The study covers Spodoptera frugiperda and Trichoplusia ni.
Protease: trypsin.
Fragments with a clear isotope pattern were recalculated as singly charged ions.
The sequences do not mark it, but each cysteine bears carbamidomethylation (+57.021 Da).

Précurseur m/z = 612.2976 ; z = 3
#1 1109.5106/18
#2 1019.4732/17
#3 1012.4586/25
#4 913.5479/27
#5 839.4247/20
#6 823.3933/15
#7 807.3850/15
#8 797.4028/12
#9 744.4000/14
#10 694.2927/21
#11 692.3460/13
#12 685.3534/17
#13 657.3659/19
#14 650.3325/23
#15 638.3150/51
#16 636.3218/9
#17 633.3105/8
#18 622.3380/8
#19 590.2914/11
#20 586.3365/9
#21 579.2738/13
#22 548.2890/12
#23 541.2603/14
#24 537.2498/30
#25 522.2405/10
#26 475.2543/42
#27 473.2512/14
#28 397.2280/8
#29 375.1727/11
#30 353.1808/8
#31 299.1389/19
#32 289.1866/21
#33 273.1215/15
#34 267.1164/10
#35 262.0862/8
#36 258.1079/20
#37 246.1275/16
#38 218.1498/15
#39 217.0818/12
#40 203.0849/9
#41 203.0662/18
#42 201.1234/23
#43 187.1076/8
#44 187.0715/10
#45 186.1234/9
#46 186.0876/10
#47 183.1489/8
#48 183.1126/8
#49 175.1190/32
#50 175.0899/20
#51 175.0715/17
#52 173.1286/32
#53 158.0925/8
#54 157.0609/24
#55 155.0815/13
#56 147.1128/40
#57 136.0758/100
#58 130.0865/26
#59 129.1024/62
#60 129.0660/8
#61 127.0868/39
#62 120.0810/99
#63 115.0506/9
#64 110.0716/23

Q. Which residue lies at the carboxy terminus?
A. K, lysine.

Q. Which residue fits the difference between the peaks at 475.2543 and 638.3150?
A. The residue mass of tyrosine (Y) is 163.0633, which matches the gap of 163.0607.

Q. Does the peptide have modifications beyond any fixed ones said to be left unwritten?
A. Yes, as follows: oxidation on M4.

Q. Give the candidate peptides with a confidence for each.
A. KFNM(ox)LFTNGQYGEAAK
Posterior probability: 0.99
Could also be: none found

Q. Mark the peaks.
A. F immonium (120.0810) | y(1)-H2O (129.1024) | y(1)-NH3 (130.0865) | Y immonium (136.0758) | y(1) (147.1128) | internal GQ-CO (158.0925) | internal GQ (186.0876) | internal GE (187.0715) | y(2)-NH3 (201.1234) | y(2) (218.1498) | internal GEA (258.1079) | internal NM(ox) (262.0862) | internal TNG (273.1215) | y(3) (289.1866) | y(7)-NH3++ (375.1727) | b(4)-CH4SO (473.2512) | y(5) (475.2543) | internal FNM(ox)L (522.2405) | b(4) (537.2498) | b(5)-CH4SO (586.3365) | a(5) (622.3380) | b(5)-NH3 (633.3105) | y(6) (638.3150) | b(5) (650.3325) | b(6) (797.4028) | y(8) (823.3933)